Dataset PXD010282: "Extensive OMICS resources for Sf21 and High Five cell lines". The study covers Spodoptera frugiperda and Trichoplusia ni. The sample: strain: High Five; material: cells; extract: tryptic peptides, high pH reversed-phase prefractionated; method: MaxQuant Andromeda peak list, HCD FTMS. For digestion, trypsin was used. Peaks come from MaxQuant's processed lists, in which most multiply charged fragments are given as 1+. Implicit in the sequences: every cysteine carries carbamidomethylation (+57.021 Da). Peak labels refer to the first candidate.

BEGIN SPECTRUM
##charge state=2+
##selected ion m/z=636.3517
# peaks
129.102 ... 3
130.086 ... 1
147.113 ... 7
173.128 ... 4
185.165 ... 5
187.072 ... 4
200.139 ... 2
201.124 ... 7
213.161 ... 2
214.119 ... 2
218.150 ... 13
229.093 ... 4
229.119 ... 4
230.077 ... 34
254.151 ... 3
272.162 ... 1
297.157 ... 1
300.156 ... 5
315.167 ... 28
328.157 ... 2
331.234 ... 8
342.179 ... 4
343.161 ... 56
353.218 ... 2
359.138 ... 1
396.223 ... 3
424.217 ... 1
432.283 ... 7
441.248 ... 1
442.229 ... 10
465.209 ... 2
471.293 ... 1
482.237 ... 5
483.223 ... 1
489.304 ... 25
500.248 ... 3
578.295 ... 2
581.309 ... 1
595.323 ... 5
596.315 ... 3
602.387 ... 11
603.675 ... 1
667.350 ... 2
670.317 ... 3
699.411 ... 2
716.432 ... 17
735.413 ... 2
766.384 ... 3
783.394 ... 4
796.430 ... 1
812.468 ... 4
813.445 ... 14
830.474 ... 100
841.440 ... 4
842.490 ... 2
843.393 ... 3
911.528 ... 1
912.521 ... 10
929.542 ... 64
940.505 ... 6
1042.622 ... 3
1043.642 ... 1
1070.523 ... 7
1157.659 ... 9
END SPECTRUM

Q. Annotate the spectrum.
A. {"y1 +K": 147.113, "y2 +A": 218.150, "y3 +I": 331.234, "y4 +T": 432.283, "y5 +G": 489.304, "y6 +L": 602.387, "y7 +N": 716.432, "y8 +N": 830.474, "y9 +V": 929.542, "y10 +L": 1042.622, "y11 +D": 1157.659, "b2 +[Carbamyl]-AD": 230.077, "b3 +L": 343.161, "b4 +V": 442.229, "b6 +NN": 670.317, "b7 +L": 783.394, "y1-H2O": 129.102, "y1-NH3": 130.086, "y2-H2O": 200.139, "y2-NH3": 201.124, "y5-H2O": 471.293, "y7-NH3": 699.411, "y8-H2O": 812.468, "y8-NH3": 813.445, "y9-H2O": 911.528, "y9-NH3": 912.521, "b4-H2O": 424.217, "a3": 315.167, "internal LV-CO": 185.165, "internal LV": 213.161, "internal VN": 214.119, "internal NN": 229.093, "internal DL": 229.119, "internal LGT-H2O": 254.151, "internal LGT": 272.162, "internal NNL": 342.179, "internal LVNN": 441.248}

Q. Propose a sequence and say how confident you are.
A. [Carbamyl]-ADLVNNLGTIAK 85%

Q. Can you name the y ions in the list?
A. y1, y2, y3, y4, y5, y6, y7, y8, y9, y10 and y11.